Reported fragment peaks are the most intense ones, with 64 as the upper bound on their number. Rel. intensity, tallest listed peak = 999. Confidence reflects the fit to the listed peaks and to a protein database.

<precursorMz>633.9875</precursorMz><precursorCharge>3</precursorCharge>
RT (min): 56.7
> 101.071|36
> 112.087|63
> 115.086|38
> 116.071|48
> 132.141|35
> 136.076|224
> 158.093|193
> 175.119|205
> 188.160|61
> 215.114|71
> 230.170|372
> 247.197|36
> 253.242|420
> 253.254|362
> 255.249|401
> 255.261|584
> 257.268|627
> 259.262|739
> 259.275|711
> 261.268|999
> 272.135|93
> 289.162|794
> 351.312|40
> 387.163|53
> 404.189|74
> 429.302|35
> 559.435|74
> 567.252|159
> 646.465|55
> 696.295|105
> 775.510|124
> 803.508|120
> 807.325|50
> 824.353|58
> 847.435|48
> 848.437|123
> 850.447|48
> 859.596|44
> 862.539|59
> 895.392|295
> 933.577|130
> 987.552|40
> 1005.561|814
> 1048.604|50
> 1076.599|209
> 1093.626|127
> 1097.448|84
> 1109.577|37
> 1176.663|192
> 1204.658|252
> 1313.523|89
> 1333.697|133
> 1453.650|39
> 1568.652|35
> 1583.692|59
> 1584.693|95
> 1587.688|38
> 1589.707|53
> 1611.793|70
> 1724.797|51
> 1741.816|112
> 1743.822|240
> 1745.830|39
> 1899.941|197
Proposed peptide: (tmt)-K(tmt)SESDAQEYDGGR
Estimated probability: 99%
Mods: a TMT 6/10/11-plex tag on the N-terminus and a TMT 6/10/11-plex tag on K1
Elemental formula: C73[13C]8H128N20[15N]2O30
Calculated mass: 1898.9376 Da
Precursor error: +1.6 ppm
Backbone bonds with an ion: 9 of 12
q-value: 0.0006
Measured neutral mass: 1898.941 Da
Stretches of unproven order: S2-E3, S4-D5
Annotation: 101.071 imm(Q), 112.087 imm(R-NH3), 136.076 imm(Y), 158.093 y1-NH3, 175.119 y1, 215.114 y2-NH3, 230.170 cleaved tag, 272.135 y3-NH3, 289.162 y3, 387.163 y4-NH3, 404.189 y4, 559.435 a1, 567.252 y5, 646.465 a2, 696.295 y6, 775.510 a3, 803.508 b3, 807.325 y7-NH3, 824.353 y7, 895.392 y8, 987.552 b5-H2O, 1005.561 b5, 1048.604 a6, 1076.599 b6, 1097.448 y10, 1176.663 a7, 1204.658 b7, 1313.523 y12, 1333.697 b8, 1611.793 b10, 1899.941 parent

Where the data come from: The sample comes from Mytilus galloprovincialis. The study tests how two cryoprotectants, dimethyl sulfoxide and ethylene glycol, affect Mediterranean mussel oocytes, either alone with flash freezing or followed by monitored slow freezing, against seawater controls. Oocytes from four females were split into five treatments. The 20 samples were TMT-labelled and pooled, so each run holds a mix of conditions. The digestion used trypsin. Acquired on LTQ Orbitrap Elite.